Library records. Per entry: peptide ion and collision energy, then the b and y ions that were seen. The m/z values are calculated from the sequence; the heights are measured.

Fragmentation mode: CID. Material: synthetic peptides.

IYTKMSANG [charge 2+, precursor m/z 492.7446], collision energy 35
```
x=190.082 | I=3 | annotation=y2
x=261.119 | I=3 | annotation=y3
x=277.155 | I=35 | annotation=b2
x=348.151 | I=2 | annotation=y4
x=378.202 | I=5 | annotation=b3
x=398.207 | I=1 | annotation=b7++
x=436.203 | I=2 | annotation=y8++
x=455.229 | I=12 | annotation=b8++
x=479.192 | I=2 | annotation=y5
x=607.287 | I=7 | annotation=y6
x=637.338 | I=2 | annotation=b5
x=708.334 | I=100 | annotation=y7
x=724.370 | I=6 | annotation=b6
x=795.407 | I=6 | annotation=b7
x=871.398 | I=8 | annotation=y8
```

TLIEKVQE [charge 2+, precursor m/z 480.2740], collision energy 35
```
x=148.060 | I=2 | annotation=y1
x=215.139 | I=39 | annotation=b2
x=276.119 | I=2 | annotation=y2
x=328.223 | I=9 | annotation=b3
x=373.208 | I=18 | annotation=y6++
x=375.187 | I=2 | annotation=y3
x=406.747 | I=3 | annotation=b7++
x=429.750 | I=2 | annotation=y7++
x=457.266 | I=6 | annotation=b4
x=503.282 | I=5 | annotation=y4
x=632.325 | I=26 | annotation=y5
x=684.429 | I=3 | annotation=b6
x=745.409 | I=100 | annotation=y6
x=812.488 | I=9 | annotation=b7
```

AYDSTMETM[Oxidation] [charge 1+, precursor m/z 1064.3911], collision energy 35
```
x=350.135 | I=5 | annotation=b3
x=396.144 | I=9 | annotation=y3
x=437.167 | I=2 | annotation=b4
x=527.184 | I=32 | annotation=y4
x=538.214 | I=8 | annotation=b5
x=628.232 | I=17 | annotation=y5
x=669.255 | I=37 | annotation=b6
x=715.264 | I=17 | annotation=y6
x=798.297 | I=100 | annotation=b7
x=830.291 | I=24 | annotation=y7
x=899.345 | I=97 | annotation=b8
x=993.354 | I=2 | annotation=y8
```

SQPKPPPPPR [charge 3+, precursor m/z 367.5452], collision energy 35
```
x=175.119 | I=2 | annotation=y1
x=216.098 | I=38 | annotation=b2
x=272.172 | I=1 | annotation=y2
x=282.169 | I=1 | annotation=y5++
x=318.179 | I=9 | annotation=b6++
x=330.695 | I=21 | annotation=y6++
x=443.269 | I=100 | annotation=y8++
x=466.277 | I=6 | annotation=y4
x=660.383 | I=9 | annotation=y6
```

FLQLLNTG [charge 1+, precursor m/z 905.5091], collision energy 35
```
x=389.218 | I=12 | annotation=b3
x=502.302 | I=21 | annotation=b4
x=517.298 | I=6 | annotation=y5
x=615.386 | I=83 | annotation=b5
x=645.357 | I=9 | annotation=y6
x=729.429 | I=43 | annotation=b6
x=758.441 | I=3 | annotation=y7
x=830.477 | I=100 | annotation=b7
```

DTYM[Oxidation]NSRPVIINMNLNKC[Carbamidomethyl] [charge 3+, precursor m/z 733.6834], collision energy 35
```
x=307.143 | I=10 | annotation=y2
x=324.660 | I=1 | annotation=y5++
x=380.145 | I=8 | annotation=b3
x=390.181 | I=3 | annotation=y6++
x=421.186 | I=22 | annotation=y3
x=442.682 | I=7 | annotation=b7++
x=447.202 | I=5 | annotation=y7++
x=491.208 | I=4 | annotation=b8++
x=503.744 | I=14 | annotation=y8++
x=527.181 | I=13 | annotation=b4
x=534.270 | I=18 | annotation=y4
x=540.743 | I=24 | annotation=b9++
x=560.286 | I=9 | annotation=y9++
x=597.285 | I=46 | annotation=b10++
x=609.820 | I=5 | annotation=y10++
x=641.224 | I=14 | annotation=b5
x=648.313 | I=49 | annotation=y5
x=653.827 | I=65 | annotation=b11++
x=658.347 | I=34 | annotation=y11++
x=710.848 | I=64 | annotation=b12++
x=736.397 | I=1 | annotation=y12++
x=776.368 | I=92 | annotation=b13++
x=779.354 | I=38 | annotation=y6
x=833.390 | I=22 | annotation=b14++
x=836.935 | I=29 | annotation=y14++
x=884.357 | I=25 | annotation=b7
x=889.932 | I=58 | annotation=b15++
x=893.397 | I=59 | annotation=y7
x=910.452 | I=26 | annotation=y15++
x=946.953 | I=20 | annotation=b16++
x=981.409 | I=2 | annotation=b8
x=991.984 | I=23 | annotation=y16++
x=1006.481 | I=22 | annotation=y8
x=1011.001 | I=100 | annotation=b17++
x=1042.508 | I=3 | annotation=y17++
x=1080.478 | I=13 | annotation=b9
x=1119.565 | I=9 | annotation=y9
x=1193.562 | I=18 | annotation=b10
x=1306.646 | I=10 | annotation=b11
x=1315.686 | I=3 | annotation=y11
x=1420.689 | I=2 | annotation=b12
```

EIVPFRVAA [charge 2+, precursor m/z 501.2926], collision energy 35
```
x=161.092 | I=2 | annotation=y2
x=243.134 | I=17 | annotation=b2
x=260.160 | I=1 | annotation=y3
x=330.695 | I=100 | annotation=y6++
x=342.202 | I=20 | annotation=b3
x=380.229 | I=14 | annotation=y7++
x=416.262 | I=4 | annotation=y4
x=456.769 | I=12 | annotation=b8++
x=563.330 | I=3 | annotation=y5
x=660.383 | I=90 | annotation=y6
x=759.451 | I=13 | annotation=y7
```

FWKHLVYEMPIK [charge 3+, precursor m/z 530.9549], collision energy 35
```
x=231.629 | I=4 | annotation=b3++
x=244.649 | I=1 | annotation=y4++
x=260.197 | I=2 | annotation=y2
x=300.158 | I=2 | annotation=b4++
x=334.155 | I=18 | annotation=b2
x=357.250 | I=33 | annotation=y3
x=390.702 | I=11 | annotation=y6++
x=406.234 | I=75 | annotation=b6++
x=440.236 | I=7 | annotation=y7++
x=462.250 | I=4 | annotation=b3
x=487.766 | I=15 | annotation=b7++
x=488.290 | I=29 | annotation=y4
x=496.778 | I=6 | annotation=y8++
x=552.287 | I=8 | annotation=b8++
x=565.307 | I=19 | annotation=y9++
x=599.309 | I=10 | annotation=b4
x=617.333 | I=32 | annotation=y5
x=629.355 | I=49 | annotation=y10++
x=666.334 | I=12 | annotation=b10++
x=712.393 | I=15 | annotation=b5
x=722.394 | I=34 | annotation=y11++
x=780.396 | I=100 | annotation=y6
x=811.461 | I=8 | annotation=b6
x=879.464 | I=19 | annotation=y7
x=992.549 | I=2 | annotation=y8
x=1129.607 | I=2 | annotation=y9
x=1234.608 | I=1 | annotation=b9
```